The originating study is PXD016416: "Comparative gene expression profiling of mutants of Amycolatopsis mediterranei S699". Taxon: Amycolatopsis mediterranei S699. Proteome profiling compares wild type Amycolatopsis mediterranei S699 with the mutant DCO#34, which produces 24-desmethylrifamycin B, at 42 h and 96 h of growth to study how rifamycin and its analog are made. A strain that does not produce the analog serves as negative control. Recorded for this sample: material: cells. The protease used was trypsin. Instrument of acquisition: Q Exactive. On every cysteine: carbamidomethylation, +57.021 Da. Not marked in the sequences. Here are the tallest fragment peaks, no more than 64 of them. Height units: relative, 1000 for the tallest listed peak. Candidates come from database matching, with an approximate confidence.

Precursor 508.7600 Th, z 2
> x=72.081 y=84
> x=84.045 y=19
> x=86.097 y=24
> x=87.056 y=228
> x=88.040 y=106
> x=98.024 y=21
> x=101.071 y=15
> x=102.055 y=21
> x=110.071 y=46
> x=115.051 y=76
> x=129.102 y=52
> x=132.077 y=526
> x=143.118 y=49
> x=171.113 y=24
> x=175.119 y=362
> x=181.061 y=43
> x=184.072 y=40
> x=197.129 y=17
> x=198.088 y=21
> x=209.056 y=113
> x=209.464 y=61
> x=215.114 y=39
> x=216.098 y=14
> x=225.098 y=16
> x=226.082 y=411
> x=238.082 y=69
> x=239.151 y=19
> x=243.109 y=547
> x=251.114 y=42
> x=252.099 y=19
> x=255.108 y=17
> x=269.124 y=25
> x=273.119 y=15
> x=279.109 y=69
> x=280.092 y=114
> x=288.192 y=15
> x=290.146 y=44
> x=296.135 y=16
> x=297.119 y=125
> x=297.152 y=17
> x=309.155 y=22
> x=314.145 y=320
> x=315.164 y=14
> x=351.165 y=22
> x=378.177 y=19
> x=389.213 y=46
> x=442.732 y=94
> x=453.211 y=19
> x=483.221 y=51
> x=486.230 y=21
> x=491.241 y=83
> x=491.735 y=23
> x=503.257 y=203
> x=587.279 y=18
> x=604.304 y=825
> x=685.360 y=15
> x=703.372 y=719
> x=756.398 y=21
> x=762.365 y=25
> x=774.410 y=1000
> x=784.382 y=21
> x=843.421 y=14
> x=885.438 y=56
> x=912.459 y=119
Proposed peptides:
* NQAVTNVDR (high, 99%)
Modifications: none
Molecular formula: C40H69N15O16
Theoretical neutral mass: 1015.5047 Da
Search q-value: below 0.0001
Protein: Chaperone protein DnaK (dnaK, A0A9R0P7W7)
Position in protein: 56-64
Taxon: Amycolatopsis mediterranei
Neutral mass: 1015.505 Da
Peak annotations: 175.119 is y1, 290.146 is y2, 389.213 is y3, 503.257 is y4, 604.304 is y5, 703.372 is y6, 774.410 is y7, 243.109 is b2, 314.145 is b3, 273.119 is y2-NH3, 486.230 is y4-NH3, 587.279 is y5-NH3, 685.360 is y6-H2O, 756.398 is y7-H2O, 885.438 is y8-NH3, 442.732 is y8-H2O++, 225.098 is b2-H2O, 226.082 is b2-NH3, 296.135 is b3-H2O, 297.119 is b3-NH3, 87.056 is a1, 215.114 is a2, 143.118 is int. AV-CO, 171.113 is int. AV, 198.088 is int. TN-H2O, 216.098 is int. TN, 315.164 is int. VTN, 72.081 is immonium V, 84.045 is immonium Q-NH3, 88.040 is immonium D, 101.071 is immonium Q